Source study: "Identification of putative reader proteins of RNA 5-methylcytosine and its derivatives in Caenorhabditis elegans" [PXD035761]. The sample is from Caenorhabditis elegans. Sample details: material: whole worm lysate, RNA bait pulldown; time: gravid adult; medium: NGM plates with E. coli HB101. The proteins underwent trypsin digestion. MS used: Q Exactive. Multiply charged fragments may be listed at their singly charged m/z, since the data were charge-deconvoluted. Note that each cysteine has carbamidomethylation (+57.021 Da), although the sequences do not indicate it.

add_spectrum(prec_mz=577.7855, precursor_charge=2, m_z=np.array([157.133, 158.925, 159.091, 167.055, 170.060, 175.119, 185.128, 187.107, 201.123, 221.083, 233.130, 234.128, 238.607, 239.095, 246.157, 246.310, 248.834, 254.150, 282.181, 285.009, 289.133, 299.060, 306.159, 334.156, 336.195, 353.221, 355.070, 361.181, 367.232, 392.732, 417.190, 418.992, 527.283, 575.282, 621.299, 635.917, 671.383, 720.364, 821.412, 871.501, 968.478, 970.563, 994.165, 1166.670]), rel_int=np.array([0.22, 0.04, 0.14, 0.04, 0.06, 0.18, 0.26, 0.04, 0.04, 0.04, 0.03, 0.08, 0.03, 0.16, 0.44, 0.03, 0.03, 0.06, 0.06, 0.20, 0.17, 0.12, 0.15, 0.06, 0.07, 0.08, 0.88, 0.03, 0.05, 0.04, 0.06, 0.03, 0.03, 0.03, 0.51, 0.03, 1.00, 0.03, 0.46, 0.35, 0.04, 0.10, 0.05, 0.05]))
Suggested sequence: WFTVPYDAR - almost certain
Modifications: none | Formula: C56H75N13O14 | Matched intensity: 32% | Bond coverage: 7 of 8 | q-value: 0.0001 | Order not shown by the fragments: P5-Y6
Fragment annotation: 621.299: y(5) | 821.412: y(7) | 246.157: y(2) | 175.119: y(1) | 306.159: a(2) | 159.091: immonium W | 334.156: b(2) | 417.190: b(3)-18 | 968.478: y(8) | 361.181: y(3) | 720.364: y(6)